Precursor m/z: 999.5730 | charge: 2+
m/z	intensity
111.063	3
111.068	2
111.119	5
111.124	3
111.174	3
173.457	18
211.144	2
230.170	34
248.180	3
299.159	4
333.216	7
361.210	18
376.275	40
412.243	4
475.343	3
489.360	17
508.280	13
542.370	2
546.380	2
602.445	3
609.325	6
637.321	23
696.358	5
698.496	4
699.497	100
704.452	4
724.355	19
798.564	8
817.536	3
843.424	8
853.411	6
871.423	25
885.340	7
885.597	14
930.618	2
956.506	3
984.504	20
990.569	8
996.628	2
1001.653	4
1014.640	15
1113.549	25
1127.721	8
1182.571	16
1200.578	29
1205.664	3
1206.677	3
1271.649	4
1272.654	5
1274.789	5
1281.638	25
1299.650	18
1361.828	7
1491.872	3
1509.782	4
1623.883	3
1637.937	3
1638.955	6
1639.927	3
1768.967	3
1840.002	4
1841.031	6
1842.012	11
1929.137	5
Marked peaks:
376.28  y1 +K(+229.16)
489.36  y2 +L
602.45  y3 +L
699.50  y4 +P
798.56  y5 +V
885.60  y6 +S
1014.64  y7 +E
1127.72  y8 +I
1274.79  y9 +F
1361.83  y10 +S
1637.94  y12 +FE
361.21  b1 +(+229.16)-M
508.28  b2 +F
637.32  b3 +E
724.36  b4 +S
871.42  b5 +F
984.50  b6 +I
1113.55  b7 +E
1200.58  b8 +S
1299.65  b9 +V
1509.78  b11 +PL
996.63  y7-18
853.41  b5-18
1182.57  b8-18
1281.64  b9-18
333.22  a1
609.33  a3
696.36  a4
843.42  a5
956.51  a6
1271.65  a9
990.57  precursor-18^2
211.14  int. PL
230.17  tag ion
1272.65  a9 iso1
Best match: (+229.16)-MFESFIESVPLLK(+229.16)
Reliability: confident, 99%
Explained intensity: 81%
Bonds covered: 12 of 12
From protein: cAMP-dependent protein kinase type II-alpha regulatory subunit (PRKAR2A, P13861)

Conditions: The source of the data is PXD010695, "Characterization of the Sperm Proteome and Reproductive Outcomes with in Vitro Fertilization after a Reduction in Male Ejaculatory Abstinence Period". The sample originates from Homo sapiens. Sample details: material: sperm from semen; clinical group: normal. Proteins were digested with trypsin. Data were collected with HCD fragmentation on Orbitrap Fusion.